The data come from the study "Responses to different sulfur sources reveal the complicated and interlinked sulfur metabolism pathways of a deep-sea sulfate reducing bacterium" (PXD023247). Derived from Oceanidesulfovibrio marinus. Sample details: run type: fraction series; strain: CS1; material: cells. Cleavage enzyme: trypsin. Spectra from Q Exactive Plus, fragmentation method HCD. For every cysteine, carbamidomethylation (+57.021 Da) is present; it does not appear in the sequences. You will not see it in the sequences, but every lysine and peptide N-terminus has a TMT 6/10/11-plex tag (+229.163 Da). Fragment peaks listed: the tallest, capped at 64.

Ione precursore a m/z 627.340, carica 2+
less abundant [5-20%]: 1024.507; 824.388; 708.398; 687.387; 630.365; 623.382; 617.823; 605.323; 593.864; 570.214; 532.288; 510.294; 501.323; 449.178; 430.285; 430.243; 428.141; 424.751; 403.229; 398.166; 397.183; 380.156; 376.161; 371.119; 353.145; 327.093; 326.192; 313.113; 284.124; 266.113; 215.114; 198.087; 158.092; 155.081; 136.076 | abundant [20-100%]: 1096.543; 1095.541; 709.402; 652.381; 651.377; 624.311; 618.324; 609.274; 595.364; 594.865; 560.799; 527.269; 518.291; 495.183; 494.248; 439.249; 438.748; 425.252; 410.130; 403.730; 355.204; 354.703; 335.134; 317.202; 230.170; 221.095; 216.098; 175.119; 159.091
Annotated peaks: 175.119 is y1, 624.311 is y6, 824.388 is y8, 317.202 is b1, 430.285 is b2, 501.323 is b3, 630.365 is b4, 687.387 is b5, 158.092 is y1-NH3, 215.114 is y2-NH3, 136.076 is imm. Y, 230.170 is tag ion
Call: SLAEGYTAGR, probability 90%
Calculated mass: 1252.6615 Da; Intensity explained: 16%; Bonds covered: 6 of 9; Residues whose order the peaks leave open: Y6-G9